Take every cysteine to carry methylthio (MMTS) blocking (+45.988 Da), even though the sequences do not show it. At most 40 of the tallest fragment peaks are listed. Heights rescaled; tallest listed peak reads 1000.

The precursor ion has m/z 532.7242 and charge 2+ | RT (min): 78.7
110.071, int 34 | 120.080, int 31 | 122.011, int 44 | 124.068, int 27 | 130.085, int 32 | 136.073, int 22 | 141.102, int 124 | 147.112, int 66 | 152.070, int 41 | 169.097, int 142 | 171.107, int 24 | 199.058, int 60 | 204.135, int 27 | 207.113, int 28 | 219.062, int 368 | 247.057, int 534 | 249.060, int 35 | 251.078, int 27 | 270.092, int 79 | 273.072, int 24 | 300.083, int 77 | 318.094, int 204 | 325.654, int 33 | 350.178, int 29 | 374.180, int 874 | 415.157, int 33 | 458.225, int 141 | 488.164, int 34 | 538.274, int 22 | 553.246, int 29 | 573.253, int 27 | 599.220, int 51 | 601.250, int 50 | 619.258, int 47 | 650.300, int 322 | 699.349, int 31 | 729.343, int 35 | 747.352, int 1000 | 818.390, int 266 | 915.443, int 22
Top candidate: CPAPPSGCIK
Reliability: 0.99
Intensity explained: 86% | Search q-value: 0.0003 | Organism: Heligmosomoides polygyrus
Interpreted peaks:
747.352 → y7+
374.180 → y7++
247.057 → b2+
219.062 → a2+
650.300 → y6+
818.390 → y8+
318.094 → b3+
169.097 → internal PA
458.225 → y9++
141.102 → internal PA-CO
300.083 → b3-H2O+
147.112 → y1+
601.250 → internal PPSGCI
122.011 → a1+
729.343 → y7-H2O+
488.164 → internal PPSGC
325.654 → y6++
130.085 → y1-NH3+
553.246 → y5+
915.443 → y9+

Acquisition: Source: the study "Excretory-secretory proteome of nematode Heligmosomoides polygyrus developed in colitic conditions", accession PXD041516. The sample derives from Heligmosomoides polygyrus bakeri. Conditions of this sample: material: excretory-secretory products; time: L4 stage (6 days post infection). Proteins were subjected to digestion with trypsin. Measured on LTQ Orbitrap Elite.